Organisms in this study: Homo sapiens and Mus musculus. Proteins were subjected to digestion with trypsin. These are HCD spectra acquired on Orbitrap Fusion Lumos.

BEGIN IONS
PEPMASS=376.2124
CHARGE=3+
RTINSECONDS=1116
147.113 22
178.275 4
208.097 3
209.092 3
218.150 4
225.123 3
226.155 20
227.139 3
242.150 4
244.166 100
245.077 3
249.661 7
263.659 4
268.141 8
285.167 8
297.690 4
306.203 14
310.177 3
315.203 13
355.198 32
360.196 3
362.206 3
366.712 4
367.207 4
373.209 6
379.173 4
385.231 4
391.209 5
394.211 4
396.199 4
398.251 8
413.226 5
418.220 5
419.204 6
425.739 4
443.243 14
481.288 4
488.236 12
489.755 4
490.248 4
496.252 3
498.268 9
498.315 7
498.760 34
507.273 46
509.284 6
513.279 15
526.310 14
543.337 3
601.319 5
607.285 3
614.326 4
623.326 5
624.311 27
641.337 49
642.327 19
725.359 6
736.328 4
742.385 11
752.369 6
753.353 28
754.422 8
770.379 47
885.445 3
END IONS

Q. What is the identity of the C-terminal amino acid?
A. The residue is lysine (K).

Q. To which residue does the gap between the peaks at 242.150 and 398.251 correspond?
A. The match is arginine (R): gap 156.101, residue mass 156.101.

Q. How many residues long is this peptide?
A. 9 amino acid residues.

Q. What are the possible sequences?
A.
- LQRQLDEPK - 0.99

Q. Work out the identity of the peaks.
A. y2 244.166, y8++ 507.273, y8-NH3++ 498.760, y3-H2O 355.198, y1 147.113, y2-H2O 226.155, internal RQLD 513.279, y7++ 443.243, b4 526.310, y4 488.236, y8-H2O++ 498.268, b3 398.251, internal QR 285.167, b6 754.422, a4 498.315, y3 373.209, b4-NH3 509.284, internal QRQ 413.226, y5 601.319, b4++ 263.659, b2 242.150, internal DE 245.077, y2-NH3 227.139, b2-NH3 225.123

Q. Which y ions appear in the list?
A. y1, y2, y3, y4, y5, y7 and y8.

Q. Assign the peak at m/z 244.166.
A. The m/z 244.166 peak is y2, meaning the last 2 residues (PK), charge 1+.

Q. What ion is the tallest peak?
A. The signal at m/z 244.166 corresponds to y2, namely the last 2 residues (PK), charge 1+.